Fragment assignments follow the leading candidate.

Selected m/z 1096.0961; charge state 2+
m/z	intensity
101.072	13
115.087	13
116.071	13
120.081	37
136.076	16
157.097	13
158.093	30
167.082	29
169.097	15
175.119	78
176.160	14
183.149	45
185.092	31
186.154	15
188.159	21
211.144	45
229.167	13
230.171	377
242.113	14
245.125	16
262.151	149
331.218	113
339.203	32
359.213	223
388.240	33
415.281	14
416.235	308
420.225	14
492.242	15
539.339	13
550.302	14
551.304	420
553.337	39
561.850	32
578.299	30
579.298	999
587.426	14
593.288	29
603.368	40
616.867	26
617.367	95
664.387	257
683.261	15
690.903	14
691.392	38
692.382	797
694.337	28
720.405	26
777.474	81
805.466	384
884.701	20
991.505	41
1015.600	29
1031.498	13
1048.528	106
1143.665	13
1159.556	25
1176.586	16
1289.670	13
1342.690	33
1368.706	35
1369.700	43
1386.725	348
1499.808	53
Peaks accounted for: 175.119 y1; 262.151 y2; 492.242 y4; 593.288 y5; 694.337 y6; 991.505 y9; 1048.528 y10; 1176.586 y11; 1289.670 y12; 1386.725 y13; 1499.808 y14; 359.213 b1; 416.235 b2; 579.298 b3; 692.382 b4; 805.466 b5; 1015.600 b7; 1143.665 b8; 158.093 y1-NH3; 245.125 y2-NH3; 1031.498 y10-NH3; 1159.556 y11-NH3; 1368.706 y13-H2O; 1369.700 y13-NH3; 331.218 a1; 388.240 a2; 551.304 a3; 664.387 a4; 777.474 a5; 157.097 internal PS-CO; 167.082 internal PS-H2O; 183.149 internal IP-CO; 185.092 internal PS; 211.144 internal IP; 242.113 internal GPS; 339.203 internal PLQ; 101.072 Imm-Q; 136.076 Imm-Y; 230.171 intact tag
Candidate: [TMT6plex]-EGYIIPLQGPSLTTTESR 99%
Calculated monoisotopic mass: 2190.1735 Da; Error: +1.9 ppm; From protein: Lysosomal alpha-glucosidase (Gaa, P70699); Residues the ladder does not order: P10-L12, T15-E16

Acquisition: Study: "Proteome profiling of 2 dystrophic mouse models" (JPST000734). Species: Mus musculus. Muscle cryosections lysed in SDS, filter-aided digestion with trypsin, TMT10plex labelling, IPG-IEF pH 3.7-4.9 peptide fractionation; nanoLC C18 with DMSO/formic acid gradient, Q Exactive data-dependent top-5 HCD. The sample: strain: C57BL/6 background; material: tibialis anterior muscle; health: mixed: healthy and Duchenne muscular dystrophy models; time: 80 weeks of age; multiplexed genotypes: wild type, mdx, mdx52 (3 mice each); fraction: IEF fraction 43. The protease here was trypsin. Instrument used: Q Exactive. Fragmentation used: HCD.